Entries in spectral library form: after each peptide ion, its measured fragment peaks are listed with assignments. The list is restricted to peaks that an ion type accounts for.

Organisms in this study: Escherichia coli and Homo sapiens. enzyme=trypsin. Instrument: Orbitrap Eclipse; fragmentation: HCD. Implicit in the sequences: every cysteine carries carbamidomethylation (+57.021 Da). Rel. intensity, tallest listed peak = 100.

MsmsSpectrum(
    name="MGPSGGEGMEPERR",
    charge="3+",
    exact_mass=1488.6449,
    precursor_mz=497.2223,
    mass_to_charge=[104.053, 161.074, 166.114, 175.119, 189.069, 279.162, 331.220, 434.536, 437.714, 502.236, 530.746, 540.290, 557.318, 559.257, 593.768, 602.773, 651.299, 670.804, 671.301, 679.810, 857.394],
    rel_int=[17, 4, 4, 16, 7, 7, 11, 46, 15, 4, 9, 8, 9, 46, 10, 100, 36, 5, 6, 85, 4],
    assignment=["immonium M", "a2", "y2(2+)", "y1", "b2", "y4(2+)", "y2", "y12(3+)", "y7(2+)", "y8(2+)", "y9(2+)", "y4-NH3", "y4", "y10(2+)", "y11-H2O(2+)", "y11(2+)", "y12(2+)", "y13-H2O(2+)", "y13-NH3(2+)", "y13(2+)", "y7-NH3"]
)
Confidence in the match: 99%

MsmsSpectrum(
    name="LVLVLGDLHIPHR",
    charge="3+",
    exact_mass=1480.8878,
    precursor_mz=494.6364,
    mass_to_charge=[110.071, 175.119, 185.165, 213.160, 326.244, 386.733, 409.231, 472.758, 522.316, 529.300, 578.835, 635.376, 659.376, 772.459, 944.508, 1057.592],
    rel_int=[8, 36, 100, 64, 11, 7, 63, 16, 19, 39, 16, 26, 17, 9, 23, 22],
    assignment=["immonium H", "y1", "a2", "b2", "b3", "y6(2+)", "y3", "y8(2+)", "y4", "y9(2+)", "y10(2+)", "y11(2+)", "y5", "y6", "y8", "y9"]
)
Confidence in the match: 99%

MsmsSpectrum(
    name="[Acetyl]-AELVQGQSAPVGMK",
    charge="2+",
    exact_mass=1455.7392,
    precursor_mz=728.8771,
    mass_to_charge=[102.055, 114.055, 129.102, 130.086, 147.113, 169.097, 185.165, 197.128, 213.160, 215.139, 228.134, 243.097, 243.134, 328.186, 335.174, 341.218, 356.181, 455.250, 492.750, 531.296, 602.332, 689.364, 800.397, 817.421, 874.443, 984.492, 985.475, 1002.501, 1101.569],
    rel_int=[9, 17, 17, 6, 14, 8, 7, 6, 5, 8, 6, 74, 5, 27, 22, 16, 100, 27, 6, 69, 13, 20, 6, 7, 57, 8, 32, 43, 20],
    assignment=["immonium E", "b1", "y1-H2O", "y1-NH3", "y1", "int(AP)", "int(LV-CO)", "int(PV)", "int(LV)", "int(EL-CO)", "int(VQ)", "b2", "int(EL)", "a3", "y3", "int(LVQ)", "b3", "b4", "y10-H2O(2+)", "y5", "y6", "y7", "y8-NH3", "y8", "y9", "y10-H2O", "y10-NH3", "y10", "y11"]
)
Confidence in the match: 99%

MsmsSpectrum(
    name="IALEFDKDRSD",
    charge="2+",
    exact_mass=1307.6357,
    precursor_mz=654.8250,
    mass_to_charge=[120.081, 157.133, 185.128, 298.212, 314.171, 377.179, 409.245, 441.702, 492.205, 497.217, 506.223, 562.765, 598.283, 620.300, 645.822, 735.327, 882.394, 993.428, 1011.435, 1124.518, 1195.553],
    rel_int=[17, 53, 93, 29, 20, 29, 14, 30, 19, 24, 33, 100, 96, 51, 15, 41, 100, 16, 81, 56, 18],
    assignment=["immonium F", "a2", "b2", "b3", "int(ALE)", "y3", "b4-H2O", "y7(2+)", "y4", "y8-H2O(2+)", "y8(2+)", "y9(2+)", "y10(2+)", "y5", "precursor-H2O(2+)", "y6", "y7", "y8-H2O", "y8", "y9", "y10"]
)
Confidence in the match: 99%